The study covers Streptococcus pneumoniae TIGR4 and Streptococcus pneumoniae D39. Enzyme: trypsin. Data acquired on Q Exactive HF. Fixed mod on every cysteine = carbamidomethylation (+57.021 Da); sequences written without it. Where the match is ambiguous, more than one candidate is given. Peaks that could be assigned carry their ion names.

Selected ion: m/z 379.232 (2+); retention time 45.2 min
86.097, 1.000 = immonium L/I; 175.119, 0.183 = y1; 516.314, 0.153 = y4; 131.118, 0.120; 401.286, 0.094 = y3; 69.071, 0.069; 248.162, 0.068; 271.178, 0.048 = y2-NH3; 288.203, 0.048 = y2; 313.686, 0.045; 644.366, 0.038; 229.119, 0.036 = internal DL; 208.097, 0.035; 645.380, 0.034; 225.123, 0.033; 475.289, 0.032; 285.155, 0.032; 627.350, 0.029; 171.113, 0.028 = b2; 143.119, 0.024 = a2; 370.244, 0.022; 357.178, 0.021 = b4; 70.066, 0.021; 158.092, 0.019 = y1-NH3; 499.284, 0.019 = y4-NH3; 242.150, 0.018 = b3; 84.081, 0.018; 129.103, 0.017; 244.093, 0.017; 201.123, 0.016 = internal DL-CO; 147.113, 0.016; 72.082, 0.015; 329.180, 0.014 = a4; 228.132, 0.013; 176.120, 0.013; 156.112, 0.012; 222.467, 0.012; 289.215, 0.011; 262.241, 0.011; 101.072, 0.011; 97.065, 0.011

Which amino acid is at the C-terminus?
It is arginine (R).

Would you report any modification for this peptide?
Modifications to report: none.

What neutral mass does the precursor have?
Result 756.449 Da; calc: (m/z − 1.00728) × 2.

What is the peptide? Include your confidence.
GIADLIR
Est. probability: 98%
Competing matches: -

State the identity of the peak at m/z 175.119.
The ion y1 gives the peak at m/z 175.119; it corresponds to the last residue (R), charge 1+.

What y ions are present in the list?
y1, y2, y3 and y4.

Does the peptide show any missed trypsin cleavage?
Zero.

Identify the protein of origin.
Bacterial mobilization protein (SAMEA3390019_00559, A0A4I1R225, Streptococcus pneumoniae), residues 95 to 101.